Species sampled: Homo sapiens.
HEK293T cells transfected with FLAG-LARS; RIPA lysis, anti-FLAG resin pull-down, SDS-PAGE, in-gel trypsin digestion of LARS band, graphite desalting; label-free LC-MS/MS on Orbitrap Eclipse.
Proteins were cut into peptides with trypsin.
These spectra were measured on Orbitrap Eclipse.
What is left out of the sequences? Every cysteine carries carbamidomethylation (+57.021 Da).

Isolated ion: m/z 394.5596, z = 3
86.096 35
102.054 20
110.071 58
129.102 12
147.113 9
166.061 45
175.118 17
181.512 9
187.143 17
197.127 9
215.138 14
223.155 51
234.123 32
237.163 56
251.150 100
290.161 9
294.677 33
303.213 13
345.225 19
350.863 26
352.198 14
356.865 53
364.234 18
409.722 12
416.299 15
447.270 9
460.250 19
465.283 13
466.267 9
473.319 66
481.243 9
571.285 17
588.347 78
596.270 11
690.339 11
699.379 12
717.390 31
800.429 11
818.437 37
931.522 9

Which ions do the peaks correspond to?
175.118 is y1 | 303.213 is y2 | 416.299 is y3 | 931.522 is y7 | 466.267 is y7 2+ | 356.865 is y8 3+ | 251.150 is b2 | 223.155 is a2 | 352.198 is a3 | 86.096 is L/I immonium | 102.054 is E immonium | 110.071 is H immonium

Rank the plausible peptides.
1) LHEEEKLKR [near certain]